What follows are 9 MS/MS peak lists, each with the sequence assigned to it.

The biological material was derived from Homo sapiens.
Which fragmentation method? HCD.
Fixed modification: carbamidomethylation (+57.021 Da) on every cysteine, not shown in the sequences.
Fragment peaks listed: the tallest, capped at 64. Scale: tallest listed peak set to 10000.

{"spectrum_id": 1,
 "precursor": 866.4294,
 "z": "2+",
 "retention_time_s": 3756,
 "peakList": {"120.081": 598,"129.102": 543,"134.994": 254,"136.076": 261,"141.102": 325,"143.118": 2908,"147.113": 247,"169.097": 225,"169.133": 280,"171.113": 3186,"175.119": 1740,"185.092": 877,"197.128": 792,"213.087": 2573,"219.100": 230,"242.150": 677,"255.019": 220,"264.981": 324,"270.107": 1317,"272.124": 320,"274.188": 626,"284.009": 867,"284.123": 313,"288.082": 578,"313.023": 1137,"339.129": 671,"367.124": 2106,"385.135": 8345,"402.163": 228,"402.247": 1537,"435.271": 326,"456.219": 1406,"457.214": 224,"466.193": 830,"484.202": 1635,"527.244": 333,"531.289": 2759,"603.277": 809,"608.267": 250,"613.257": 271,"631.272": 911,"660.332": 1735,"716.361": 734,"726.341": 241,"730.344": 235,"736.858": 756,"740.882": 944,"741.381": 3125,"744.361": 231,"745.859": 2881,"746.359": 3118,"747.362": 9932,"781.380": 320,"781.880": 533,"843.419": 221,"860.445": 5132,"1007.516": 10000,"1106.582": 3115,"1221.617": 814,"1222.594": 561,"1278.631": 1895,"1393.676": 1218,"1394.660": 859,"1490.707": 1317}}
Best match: GLAPDGDVFLSEEQVR 0.99
Identified fragments:
120.081  F immonium
141.102  int. AP-CO
143.118  a2+
169.097  int. AP
171.113  b2+
175.119  y1+
185.092  int. PD-CO
213.087  int. PD
242.150  b3+
270.107  int. PDG
272.124  int. GDV
274.188  y2+
284.123  int. APD
288.082  int. DGD
385.135  int. PDGD
402.247  y3+
484.202  int. PDGDV
531.289  y4+
608.267  b7-H2O+
631.272  int. PDGDVF
660.332  y5+
736.858  y13-H2O++
745.859  y13++
746.359  y13++ iso1
747.362  y6+
781.380  y14++
781.880  y14++ iso1
843.419  y7-NH3+
860.445  y7+
1007.516  y8+
1106.582  y9+
1221.617  y10+
1278.631  y11+
1490.707  y13+

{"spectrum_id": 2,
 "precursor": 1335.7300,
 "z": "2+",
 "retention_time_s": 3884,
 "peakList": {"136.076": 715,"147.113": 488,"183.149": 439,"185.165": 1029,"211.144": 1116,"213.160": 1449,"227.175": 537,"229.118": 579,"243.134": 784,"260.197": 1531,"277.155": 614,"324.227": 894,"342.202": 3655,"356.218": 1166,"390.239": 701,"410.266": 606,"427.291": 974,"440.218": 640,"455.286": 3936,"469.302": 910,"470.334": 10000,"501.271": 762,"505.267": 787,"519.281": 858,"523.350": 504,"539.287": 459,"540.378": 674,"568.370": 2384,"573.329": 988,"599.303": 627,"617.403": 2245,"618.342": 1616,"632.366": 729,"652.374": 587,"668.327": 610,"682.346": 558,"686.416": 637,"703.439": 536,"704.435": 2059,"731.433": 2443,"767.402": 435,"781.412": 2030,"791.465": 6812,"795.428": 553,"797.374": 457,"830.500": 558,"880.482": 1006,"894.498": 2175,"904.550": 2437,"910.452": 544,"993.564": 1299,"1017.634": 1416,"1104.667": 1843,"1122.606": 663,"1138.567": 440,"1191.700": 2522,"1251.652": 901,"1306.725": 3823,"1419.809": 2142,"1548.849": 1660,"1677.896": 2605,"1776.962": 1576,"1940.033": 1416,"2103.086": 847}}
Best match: LVELLYYVEELDSSLISSFPLLK 0.99
Identified fragments:
136.076  Y immonium
147.113  y1+
183.149  int. PL-CO
185.165  a2+
211.144  int. PL
213.160  b2+
227.175  int. LL
229.118  int. VE
243.134  int. EL
260.197  y2+
277.155  int. LY
324.227  int. PLL
342.202  b3+
356.218  int. ELL
390.239  int. LLY
427.291  a4+
440.218  int. LYY
455.286  b4+
470.334  y4+
519.281  int. ELLY
539.287  int. LYYV
540.378  a5+
568.370  b5+
617.403  y5+
703.439  a6+
704.435  y6+
731.433  b6+
791.465  y7+
894.498  b7+
904.550  y8+
993.564  b8+
1017.634  y9+
1104.667  y10+
1122.606  b9+
1191.700  y11+
1251.652  b10+
1306.725  y12+
1419.809  y13+
1548.849  y14+
1677.896  y15+
1776.962  y16+
1940.033  y17+
2103.086  y18+

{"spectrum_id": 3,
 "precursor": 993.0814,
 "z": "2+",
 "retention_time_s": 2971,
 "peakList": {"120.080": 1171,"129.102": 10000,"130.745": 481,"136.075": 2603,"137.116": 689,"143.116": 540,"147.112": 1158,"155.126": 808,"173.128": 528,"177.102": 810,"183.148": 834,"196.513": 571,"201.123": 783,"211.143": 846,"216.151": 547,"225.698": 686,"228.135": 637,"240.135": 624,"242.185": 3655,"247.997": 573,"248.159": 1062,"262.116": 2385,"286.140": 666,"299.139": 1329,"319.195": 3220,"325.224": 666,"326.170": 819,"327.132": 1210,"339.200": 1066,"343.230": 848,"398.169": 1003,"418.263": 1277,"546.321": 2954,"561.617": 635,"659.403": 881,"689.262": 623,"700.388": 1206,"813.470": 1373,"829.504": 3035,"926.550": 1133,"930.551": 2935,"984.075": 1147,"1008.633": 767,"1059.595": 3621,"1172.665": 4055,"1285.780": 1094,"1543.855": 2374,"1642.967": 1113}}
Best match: LKTVEELLETGLIQVATK 0.99
Identified fragments:
129.102  y1-H2O+
147.112  y1+
173.128  int. TV-CO
201.123  int. TV
228.135  int. QV
242.185  b2+
248.159  y2+
319.195  y3+
325.224  b3-H2O+
343.230  b3+
418.263  y4+
546.321  y5+
659.403  y6+
700.388  b6+
813.470  b7+
829.504  y8+
926.550  b8+
930.551  y9+
984.075  precursor-H2O++
1059.595  y10+
1172.665  y11+
1285.780  y12+
1543.855  y14+

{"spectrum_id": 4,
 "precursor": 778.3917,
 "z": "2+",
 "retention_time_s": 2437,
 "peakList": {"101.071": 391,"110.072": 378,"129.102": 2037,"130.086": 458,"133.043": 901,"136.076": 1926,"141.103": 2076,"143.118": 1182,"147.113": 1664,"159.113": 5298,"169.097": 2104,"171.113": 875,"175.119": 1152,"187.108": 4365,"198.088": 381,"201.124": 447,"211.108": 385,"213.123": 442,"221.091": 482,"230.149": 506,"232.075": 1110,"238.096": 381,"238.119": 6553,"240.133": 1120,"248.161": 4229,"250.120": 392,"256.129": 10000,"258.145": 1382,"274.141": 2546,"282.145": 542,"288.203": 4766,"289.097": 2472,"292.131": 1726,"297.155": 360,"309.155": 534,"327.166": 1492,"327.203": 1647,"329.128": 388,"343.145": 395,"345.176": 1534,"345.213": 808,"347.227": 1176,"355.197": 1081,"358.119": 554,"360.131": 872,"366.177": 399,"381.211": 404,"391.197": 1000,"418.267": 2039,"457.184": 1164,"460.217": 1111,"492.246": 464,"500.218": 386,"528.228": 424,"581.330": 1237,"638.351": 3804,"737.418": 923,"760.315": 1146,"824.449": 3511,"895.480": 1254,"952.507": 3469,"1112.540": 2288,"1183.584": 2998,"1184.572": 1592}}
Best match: VSSVACGASVGYAVTK 0.99
Identified fragments:
129.102  y1-H2O+
130.086  y1-NH3+
133.043  C(cam) immonium
136.076  Y immonium
143.118  int. VA-CO
147.113  y1+
159.113  a2+
169.097  b2-H2O+
171.113  int. VA
187.108  b2+
201.124  int. VT
221.091  int. GY
230.149  y2-H2O+
232.075  int. AC
240.133  int. SVA-H2O
248.161  y2+
256.129  b3-H2O+
258.145  int. SVA
274.141  b3+
289.097  int. ACG
292.131  int. GYA
345.176  int. SSVA
347.227  y3+
355.197  b4-H2O+
360.131  int. ACGA
391.197  int. VGYA
418.267  y4+
581.330  y5+
638.351  y6+
737.418  y7+
824.449  y8+
895.480  y9+
952.507  y10+
1112.540  y11+
1183.584  y12+

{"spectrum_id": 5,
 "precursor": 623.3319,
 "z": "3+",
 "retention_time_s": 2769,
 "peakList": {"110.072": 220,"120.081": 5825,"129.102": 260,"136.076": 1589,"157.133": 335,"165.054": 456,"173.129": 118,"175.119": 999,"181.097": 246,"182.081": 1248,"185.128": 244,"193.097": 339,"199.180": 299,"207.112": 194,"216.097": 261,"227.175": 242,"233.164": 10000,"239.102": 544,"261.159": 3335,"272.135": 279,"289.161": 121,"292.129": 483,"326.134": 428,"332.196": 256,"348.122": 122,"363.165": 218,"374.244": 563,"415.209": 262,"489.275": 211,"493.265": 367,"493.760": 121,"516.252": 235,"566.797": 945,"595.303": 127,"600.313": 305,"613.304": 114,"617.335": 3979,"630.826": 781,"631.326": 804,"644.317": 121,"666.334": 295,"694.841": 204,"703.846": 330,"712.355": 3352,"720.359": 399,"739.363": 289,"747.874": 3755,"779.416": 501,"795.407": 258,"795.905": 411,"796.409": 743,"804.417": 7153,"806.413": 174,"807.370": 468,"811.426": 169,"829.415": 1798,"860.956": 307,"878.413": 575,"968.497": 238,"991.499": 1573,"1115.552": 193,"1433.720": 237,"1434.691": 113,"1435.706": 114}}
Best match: FILAYQFRPDGASLNR 0.99
Identified fragments:
120.081  F immonium
136.076  Y immonium
157.133  int. LA-CO
175.119  y1+
185.128  int. LA
199.180  int. IL-CO
216.097  int. GAS
227.175  int. IL
233.164  a2+
261.159  b2+
272.135  y2-NH3+
289.161  y2+
292.129  int. YQ
363.165  int. AYQ
374.244  b3+
415.209  y8++
489.275  y4+
493.265  y9++
516.252  int. FRPD
566.797  y10++
600.313  y6-NH3+
617.335  y6+
630.826  y11++
631.326  y11++ iso1
703.846  y12-NH3++
712.355  y12++
739.363  y13-NH3++
747.874  y13++
795.407  y14-H2O++
795.905  y14-NH3++
796.409  y14-NH3++ iso1
804.417  y14++
829.415  y8+
860.956  y15++
968.497  y9-NH3+
1115.552  y10-NH3+

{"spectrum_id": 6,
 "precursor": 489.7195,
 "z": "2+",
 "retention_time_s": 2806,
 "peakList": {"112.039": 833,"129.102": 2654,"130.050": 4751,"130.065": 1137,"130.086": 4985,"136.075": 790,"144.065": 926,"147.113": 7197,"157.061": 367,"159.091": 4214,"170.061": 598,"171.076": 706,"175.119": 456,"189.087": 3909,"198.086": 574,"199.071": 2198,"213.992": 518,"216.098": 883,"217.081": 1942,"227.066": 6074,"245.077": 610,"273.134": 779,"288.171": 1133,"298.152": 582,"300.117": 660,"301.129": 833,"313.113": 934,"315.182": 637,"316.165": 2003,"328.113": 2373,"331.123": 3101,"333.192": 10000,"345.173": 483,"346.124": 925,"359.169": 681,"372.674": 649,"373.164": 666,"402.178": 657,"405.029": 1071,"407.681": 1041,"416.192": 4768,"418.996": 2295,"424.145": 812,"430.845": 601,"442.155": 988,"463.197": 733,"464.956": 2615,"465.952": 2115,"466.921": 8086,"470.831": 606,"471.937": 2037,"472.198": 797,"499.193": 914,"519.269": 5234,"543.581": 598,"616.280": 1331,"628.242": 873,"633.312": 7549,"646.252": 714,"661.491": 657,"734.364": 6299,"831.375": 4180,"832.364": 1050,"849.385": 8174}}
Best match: (+42.01)-SDTNWWK 0.99
Identified fragments:
129.102  y1-H2O+
130.050  b1+
130.086  y1-NH3+
147.113  y1+
159.091  W immonium
198.086  int. TN-H2O
216.098  int. TN
217.081  a2+
227.066  b2-H2O+
245.077  b2+
273.134  int. NW-CO
301.129  int. NW
313.113  int. DTN-H2O
315.182  y2-H2O+
316.165  y2-NH3+
328.113  b3-H2O+
331.123  int. DTN
333.192  y2+
345.173  int. WW-CO
346.124  b3+
359.169  y5-NH3++
373.164  int. WW
402.178  int. TNW
416.192  y6-H2O++
442.155  b4-H2O+
519.269  y3+
616.280  y4-NH3+
628.242  b5-H2O+
633.312  y4+
646.252  b5+
734.364  y5+
831.375  y6-H2O+
832.364  y6-NH3+
849.385  y6+

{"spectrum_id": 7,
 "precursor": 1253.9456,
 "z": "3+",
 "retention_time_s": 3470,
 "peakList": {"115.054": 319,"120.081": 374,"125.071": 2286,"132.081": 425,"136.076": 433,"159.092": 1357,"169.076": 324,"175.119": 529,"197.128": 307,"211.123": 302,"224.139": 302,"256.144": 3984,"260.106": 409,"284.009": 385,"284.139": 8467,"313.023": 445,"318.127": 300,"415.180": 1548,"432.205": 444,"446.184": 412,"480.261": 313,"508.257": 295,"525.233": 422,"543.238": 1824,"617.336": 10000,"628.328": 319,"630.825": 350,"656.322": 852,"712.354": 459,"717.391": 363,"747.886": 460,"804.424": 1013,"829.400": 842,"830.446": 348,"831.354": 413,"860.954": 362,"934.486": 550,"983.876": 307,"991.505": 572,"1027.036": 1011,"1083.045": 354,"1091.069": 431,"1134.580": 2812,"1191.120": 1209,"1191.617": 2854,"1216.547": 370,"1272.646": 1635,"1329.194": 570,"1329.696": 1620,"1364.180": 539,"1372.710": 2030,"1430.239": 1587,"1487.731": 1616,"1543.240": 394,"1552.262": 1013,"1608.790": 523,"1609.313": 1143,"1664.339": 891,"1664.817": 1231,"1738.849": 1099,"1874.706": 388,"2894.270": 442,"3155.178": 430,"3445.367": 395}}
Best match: PWMQLEDDSLYISQANFILAYQFRPDGASLNR with an M+1 precursor 0.90
Identified fragments:
120.081  F immonium
136.076  Y immonium
159.092  W immonium
175.119  y1+
256.144  a2+
260.106  int. MQ
284.139  b2+
318.127  int. WM
415.180  b3+
446.184  int. WMQ
525.233  b4-H2O+
543.238  b4+
617.336  y6+
628.328  a5+
630.825  y11++
656.322  b5+
712.354  y12++
747.886  y13++
804.424  y14++
860.954  y15++
934.486  y16++
991.505  y17++
1027.036  y18++
1091.069  y19++
1134.580  y20++
1191.120  y21++
1191.617  y21++ iso1
1272.646  y22++
1329.194  y23++
1329.696  y23++ iso1
1364.180  y24-NH3++
1372.710  y24++
1430.239  y25++
1487.731  y26++
1543.240  y27-H2O++
1552.262  y27++
1608.790  y28++
1664.339  y29-NH3++

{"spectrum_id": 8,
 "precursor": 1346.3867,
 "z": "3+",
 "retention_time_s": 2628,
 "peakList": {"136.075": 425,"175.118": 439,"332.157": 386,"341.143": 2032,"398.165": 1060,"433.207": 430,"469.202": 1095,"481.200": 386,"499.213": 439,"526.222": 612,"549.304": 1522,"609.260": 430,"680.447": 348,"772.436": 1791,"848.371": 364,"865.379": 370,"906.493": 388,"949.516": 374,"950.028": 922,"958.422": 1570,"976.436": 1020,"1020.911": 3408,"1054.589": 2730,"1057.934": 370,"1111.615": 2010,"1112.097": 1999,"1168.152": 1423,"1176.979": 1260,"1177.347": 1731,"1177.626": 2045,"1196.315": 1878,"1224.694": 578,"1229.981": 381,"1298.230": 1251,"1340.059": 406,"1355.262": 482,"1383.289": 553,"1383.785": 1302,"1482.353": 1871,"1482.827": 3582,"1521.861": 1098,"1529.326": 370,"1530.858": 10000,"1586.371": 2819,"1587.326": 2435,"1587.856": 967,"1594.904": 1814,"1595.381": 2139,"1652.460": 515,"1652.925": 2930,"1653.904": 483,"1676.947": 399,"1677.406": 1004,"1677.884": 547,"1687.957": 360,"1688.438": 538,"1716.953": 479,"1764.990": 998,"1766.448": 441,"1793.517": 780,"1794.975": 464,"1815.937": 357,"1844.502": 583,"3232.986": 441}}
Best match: YSVTGPGADQPPTGIFIINPISGQLSVTKPLDREQIAR with an M+1 precursor 0.85; else anything else 0.15
Identified fragments:
136.075  Y immonium
175.118  y1+
332.157  b3-H2O+
341.143  int. DQP
433.207  b4-H2O+
469.202  int. PGADQ
549.304  y9++
772.436  y6+
848.371  b9+
949.516  y17++
958.422  b10-H2O+
976.436  b10+
1054.589  y19++
1111.615  y20++
1168.152  y21++
1224.694  y22++
1298.230  y23++
1340.059  precursor-H2O+++
1383.289  y25++
1383.785  y25++ iso1
1482.353  y27++
1521.861  y28-H2O++
1530.858  y28++
1586.371  y29-NH3++
1594.904  y29++
1764.990  y33++
1766.448  b34-H2O++

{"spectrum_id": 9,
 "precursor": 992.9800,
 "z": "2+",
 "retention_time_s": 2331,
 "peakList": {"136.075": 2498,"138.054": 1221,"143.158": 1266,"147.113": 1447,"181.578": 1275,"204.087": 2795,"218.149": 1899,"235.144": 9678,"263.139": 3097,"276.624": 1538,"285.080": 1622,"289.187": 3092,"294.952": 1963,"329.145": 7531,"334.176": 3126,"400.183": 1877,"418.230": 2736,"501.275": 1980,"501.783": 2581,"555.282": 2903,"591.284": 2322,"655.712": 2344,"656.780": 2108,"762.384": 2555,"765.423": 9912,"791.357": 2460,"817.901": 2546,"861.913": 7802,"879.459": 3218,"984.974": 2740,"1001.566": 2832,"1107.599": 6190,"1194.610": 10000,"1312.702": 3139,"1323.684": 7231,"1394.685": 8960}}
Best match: YVAEQAESIDNPLHEAAK 0.99
Identified fragments:
136.075  Y immonium
147.113  y1+
218.149  y2+
235.144  a2+
263.139  b2+
289.187  y3+
329.145  int. AEQ
334.176  b3+
400.183  int. AEQA
418.230  y4+
555.282  y5+
591.284  b5+
765.423  y7+
791.357  b7+
817.901  y15-NH3++
861.913  y16++
879.459  y8+
1107.599  y10+
1194.610  y11+
1394.685  y13+